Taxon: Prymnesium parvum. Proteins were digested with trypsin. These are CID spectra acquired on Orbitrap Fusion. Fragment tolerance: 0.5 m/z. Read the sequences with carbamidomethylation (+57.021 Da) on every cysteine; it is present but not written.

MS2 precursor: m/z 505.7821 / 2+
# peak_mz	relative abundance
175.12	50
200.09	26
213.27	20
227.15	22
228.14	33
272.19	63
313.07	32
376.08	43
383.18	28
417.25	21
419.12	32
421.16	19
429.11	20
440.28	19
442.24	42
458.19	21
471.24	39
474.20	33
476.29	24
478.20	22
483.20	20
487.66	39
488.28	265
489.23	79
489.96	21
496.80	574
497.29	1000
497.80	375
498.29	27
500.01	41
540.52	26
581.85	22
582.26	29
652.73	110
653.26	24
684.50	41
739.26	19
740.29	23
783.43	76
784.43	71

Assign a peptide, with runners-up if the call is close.
QVVSVDHVK [high]

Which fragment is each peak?
496.80	parent-H2O²⁺
783.43	y7
684.50	y6
200.09	a2

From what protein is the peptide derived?
F-actin-capping protein subunit alpha (AB1Y20_008892, A0AB34K013), residues 92 to 100.